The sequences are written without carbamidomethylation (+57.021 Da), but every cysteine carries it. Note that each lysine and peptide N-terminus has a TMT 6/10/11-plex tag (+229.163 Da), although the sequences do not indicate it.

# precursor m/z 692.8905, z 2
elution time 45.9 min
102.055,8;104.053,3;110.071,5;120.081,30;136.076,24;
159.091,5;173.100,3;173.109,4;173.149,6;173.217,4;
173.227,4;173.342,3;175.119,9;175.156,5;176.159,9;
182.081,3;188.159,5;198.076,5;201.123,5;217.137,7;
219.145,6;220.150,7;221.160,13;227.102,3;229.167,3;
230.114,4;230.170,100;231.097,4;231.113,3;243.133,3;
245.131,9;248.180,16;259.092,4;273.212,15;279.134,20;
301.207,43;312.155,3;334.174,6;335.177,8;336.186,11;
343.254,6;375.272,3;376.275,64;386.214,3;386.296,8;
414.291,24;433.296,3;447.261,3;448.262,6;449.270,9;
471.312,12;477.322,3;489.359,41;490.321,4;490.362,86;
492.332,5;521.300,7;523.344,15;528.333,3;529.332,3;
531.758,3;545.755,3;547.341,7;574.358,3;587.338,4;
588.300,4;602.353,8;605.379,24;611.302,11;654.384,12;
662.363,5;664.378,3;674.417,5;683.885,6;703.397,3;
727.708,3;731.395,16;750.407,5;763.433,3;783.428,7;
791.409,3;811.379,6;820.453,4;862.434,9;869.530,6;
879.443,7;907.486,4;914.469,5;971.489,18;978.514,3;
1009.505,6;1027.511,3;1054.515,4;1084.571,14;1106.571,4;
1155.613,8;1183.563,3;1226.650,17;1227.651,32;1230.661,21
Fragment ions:
mz,ion
376.275,y1 +K
523.344,y2 +F
654.384,y3 +M
783.428,y4 +E
914.469,y5 +M
971.489,y6 +G
1084.571,y7 +L
301.207,b1 +A
414.291,b2 +L
471.312,b3 +G
602.353,b4 +M
731.395,b5 +E
862.434,b6 +M
1009.505,b7 +F
273.212,a1
386.296,a2
574.358,a4
703.397,a5
683.885,precursor-18^2
102.055,imm(E)
104.053,imm(M)
120.081,imm(F)
230.170,intact tag
Possible peptides:
  ALGMEMFK, almost certain
PTMs: only the fixed ones | Formula: C57[13C]8H107N11[15N]2O15S2 | Calculated monoisotopic mass: 1383.7660 Da | Precursor error: +0.3 ppm | Explained intensity: 41% | Protein match: inorganic diphosphatase (DQK91_20870, A0A6M4XCM7) | Position in protein: 177-184 | Species: Oceanidesulfovibrio marinus | Peptide ends: one end was not made by the enzyme

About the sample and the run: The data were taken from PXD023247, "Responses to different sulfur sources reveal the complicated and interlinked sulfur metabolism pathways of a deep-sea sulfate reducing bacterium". Sample source (organism): Oceanidesulfovibrio marinus. Sample details: run type: fraction series; strain: CS1; material: cells. The digesting enzyme was trypsin. Spectra were recorded on Q Exactive Plus using HCD fragmentation.